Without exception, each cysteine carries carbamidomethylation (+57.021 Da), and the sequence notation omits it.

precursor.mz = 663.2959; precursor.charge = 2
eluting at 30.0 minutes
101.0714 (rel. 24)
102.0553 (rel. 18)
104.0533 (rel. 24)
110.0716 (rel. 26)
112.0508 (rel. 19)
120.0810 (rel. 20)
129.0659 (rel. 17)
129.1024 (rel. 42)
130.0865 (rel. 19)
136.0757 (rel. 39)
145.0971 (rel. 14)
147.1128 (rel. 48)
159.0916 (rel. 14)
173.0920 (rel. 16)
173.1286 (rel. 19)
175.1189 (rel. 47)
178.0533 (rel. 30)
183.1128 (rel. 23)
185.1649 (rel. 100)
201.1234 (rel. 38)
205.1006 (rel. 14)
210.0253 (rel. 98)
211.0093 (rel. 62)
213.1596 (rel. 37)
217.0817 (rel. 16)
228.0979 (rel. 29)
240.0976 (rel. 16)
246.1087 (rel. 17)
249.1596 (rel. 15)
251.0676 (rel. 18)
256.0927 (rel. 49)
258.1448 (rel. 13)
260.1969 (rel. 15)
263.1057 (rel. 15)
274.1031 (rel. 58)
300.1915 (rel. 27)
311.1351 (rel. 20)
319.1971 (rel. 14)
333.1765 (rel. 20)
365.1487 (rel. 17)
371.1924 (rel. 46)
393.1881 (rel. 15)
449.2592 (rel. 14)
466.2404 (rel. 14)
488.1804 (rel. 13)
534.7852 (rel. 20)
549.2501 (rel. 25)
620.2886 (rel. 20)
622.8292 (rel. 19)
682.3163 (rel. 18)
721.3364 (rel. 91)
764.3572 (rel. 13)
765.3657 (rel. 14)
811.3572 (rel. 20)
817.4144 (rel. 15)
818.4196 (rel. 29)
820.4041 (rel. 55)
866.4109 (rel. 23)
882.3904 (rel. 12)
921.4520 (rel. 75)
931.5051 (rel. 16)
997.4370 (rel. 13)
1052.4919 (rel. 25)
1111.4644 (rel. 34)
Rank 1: DGTMTVTASEGEK [99%]
Mods: none
Error: -3.3 ppm
Cleavages seen: 8 of 12
Observed mass: 1324.577 Da
Fragment ions:
| m/z | ion |
|---|---|
| 147.11 | y1+ |
| 333.18 | y3+ |
| 549.25 | y5+ |
| 620.29 | y6+ |
| 721.34 | y7+ |
| 820.40 | y8+ |
| 921.45 | y9+ |
| 1052.49 | y10+ |
| 274.10 | b3+ |
| 129.10 | y1-H2O+ |
| 130.09 | y1-NH3+ |
| 258.14 | y2-H2O+ |
| 256.09 | b3-H2O+ |
| 488.18 | b5-H2O+ |
| 246.11 | a3+ |
| 102.06 | Imm-E |
| 104.05 | Imm-M |

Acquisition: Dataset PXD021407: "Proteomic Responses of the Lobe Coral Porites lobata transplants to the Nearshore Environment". Sample: Porites lobata. Conditions of this sample: material: coral fragment; extract: host S9 post-mitochondrial protein fraction, tryptic digest. The peptides result from digestion with trypsin. Instrument: Q Exactive, HCD.